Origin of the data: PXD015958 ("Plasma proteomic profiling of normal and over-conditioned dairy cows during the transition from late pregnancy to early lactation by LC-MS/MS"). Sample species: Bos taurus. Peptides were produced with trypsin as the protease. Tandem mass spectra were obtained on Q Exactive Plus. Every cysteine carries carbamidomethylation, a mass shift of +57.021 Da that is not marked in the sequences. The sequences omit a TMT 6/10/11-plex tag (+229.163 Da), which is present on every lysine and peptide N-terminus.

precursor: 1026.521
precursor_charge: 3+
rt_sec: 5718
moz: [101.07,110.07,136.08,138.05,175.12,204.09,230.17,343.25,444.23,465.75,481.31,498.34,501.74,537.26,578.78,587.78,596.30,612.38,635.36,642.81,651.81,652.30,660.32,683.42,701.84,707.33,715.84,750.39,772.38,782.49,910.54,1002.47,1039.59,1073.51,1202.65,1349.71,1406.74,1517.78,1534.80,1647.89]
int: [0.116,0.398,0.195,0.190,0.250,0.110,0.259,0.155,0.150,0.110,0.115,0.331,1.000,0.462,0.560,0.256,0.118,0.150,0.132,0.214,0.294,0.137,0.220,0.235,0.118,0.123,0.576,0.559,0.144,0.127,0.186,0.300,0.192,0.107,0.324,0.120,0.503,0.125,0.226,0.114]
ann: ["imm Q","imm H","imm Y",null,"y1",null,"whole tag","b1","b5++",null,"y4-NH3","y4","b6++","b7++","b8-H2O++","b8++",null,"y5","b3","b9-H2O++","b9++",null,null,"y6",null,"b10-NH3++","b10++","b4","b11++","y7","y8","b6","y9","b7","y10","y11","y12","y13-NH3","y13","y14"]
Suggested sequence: IYEDHDATQQLQGFYEQVANPLLR - almost certain
Chemical formula: C135[13C]4H210N35[15N]O43 | Calculated monoisotopic mass: 3076.5457 Da | Share of listed intensity explained: 90% | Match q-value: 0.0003 | Taxon: Bos taurus | Observed mass: 3076.541 Da | Stretches of unproven order: Y2-E3, P21-L23